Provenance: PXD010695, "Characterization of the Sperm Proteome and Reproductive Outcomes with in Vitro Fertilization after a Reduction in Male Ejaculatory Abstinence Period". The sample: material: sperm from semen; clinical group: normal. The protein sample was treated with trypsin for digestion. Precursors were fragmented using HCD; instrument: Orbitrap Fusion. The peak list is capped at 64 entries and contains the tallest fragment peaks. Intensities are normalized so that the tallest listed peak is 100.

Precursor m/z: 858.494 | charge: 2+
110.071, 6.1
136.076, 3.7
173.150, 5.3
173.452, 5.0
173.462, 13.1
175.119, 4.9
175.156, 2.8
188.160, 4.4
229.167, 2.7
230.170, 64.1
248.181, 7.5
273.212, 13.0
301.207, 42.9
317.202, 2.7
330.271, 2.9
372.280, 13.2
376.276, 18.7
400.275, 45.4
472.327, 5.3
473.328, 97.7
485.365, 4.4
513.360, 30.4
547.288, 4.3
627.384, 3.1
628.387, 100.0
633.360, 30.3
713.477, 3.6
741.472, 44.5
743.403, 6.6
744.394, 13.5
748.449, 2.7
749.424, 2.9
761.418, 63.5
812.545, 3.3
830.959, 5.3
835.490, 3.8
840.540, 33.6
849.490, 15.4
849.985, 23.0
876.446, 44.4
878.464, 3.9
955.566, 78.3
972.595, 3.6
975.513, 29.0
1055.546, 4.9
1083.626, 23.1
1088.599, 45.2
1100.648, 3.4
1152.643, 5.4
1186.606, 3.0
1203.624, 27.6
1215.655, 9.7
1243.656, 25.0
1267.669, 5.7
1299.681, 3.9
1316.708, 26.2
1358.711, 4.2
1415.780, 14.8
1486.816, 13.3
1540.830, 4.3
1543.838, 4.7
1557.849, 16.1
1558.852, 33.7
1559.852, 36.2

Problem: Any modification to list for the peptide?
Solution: Yes, list a TMT 6/10/11-plex tag on the N-terminus, carbamidomethylation on C9 and a TMT 6/10/11-plex tag on K11.

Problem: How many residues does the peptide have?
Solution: Number of residues: 11.

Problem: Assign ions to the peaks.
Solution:
- y1, 376.276
- y2, 473.328
- y3, 633.360
- y4, 761.418
- y5, 876.446
- y6, 975.513
- y7, 1088.599
- y8, 1203.624
- y9, 1316.708
- y10, 1415.780
- b1, 301.207
- b2, 400.275
- b3, 513.360
- b4, 628.387
- b5, 741.472
- b6, 840.540
- b7, 955.566
- b8, 1083.626
- b9, 1243.656
- y4-H2O, 743.403
- y4-NH3, 744.394
- y8-NH3, 1186.606
- y9-NH3, 1299.681
- a1, 273.212
- a2, 372.280
- a3, 485.365
- a5, 713.477
- a6, 812.545
- a9, 1215.655
- precursor-H2O^2+, 849.490
- precursor-NH3^2+, 849.985
- intact tag, 230.170

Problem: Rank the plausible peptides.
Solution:
  (tmt)-AVLDLVDQC(cam)PK(tmt) (prob. 0.99)